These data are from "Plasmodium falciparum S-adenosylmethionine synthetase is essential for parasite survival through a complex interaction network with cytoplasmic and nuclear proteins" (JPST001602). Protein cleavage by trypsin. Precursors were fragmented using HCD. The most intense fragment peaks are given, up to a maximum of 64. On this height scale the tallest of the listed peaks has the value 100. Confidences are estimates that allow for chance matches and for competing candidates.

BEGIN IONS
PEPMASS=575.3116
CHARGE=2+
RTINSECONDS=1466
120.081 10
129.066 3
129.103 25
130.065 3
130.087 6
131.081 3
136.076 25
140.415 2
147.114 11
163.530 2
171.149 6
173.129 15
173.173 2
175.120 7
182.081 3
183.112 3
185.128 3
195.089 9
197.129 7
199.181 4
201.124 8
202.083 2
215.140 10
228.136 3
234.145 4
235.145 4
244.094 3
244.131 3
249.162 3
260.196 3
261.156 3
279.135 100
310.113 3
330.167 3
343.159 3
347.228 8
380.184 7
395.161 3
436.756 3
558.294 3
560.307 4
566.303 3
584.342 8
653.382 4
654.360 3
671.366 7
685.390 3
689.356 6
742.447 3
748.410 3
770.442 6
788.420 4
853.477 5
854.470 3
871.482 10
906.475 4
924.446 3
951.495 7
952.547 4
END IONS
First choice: KIENVSVTPY
Match confidence: 99%
Next best: none close
Modifications: none
Theoretical neutral mass: 1148.6077 Da
Precursor mass error: +0.8 ppm
Matched intensity: 50%
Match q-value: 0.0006
Measured neutral mass: 1148.609 Da
Specificity: one end was not made by the enzyme
Matched peaks:
182.081	y1+
279.135	y2+
380.184	y3+
584.342	b5+
671.366	b6+
770.442	b7+
871.482	b8+
853.477	b8-H2O+
854.470	b8-NH3+
742.447	a7+
566.303	parent-H2O++
173.129	internal VT-CO
183.112	internal VT-H2O
201.124	internal VT
244.094	internal EN
136.076	imm Y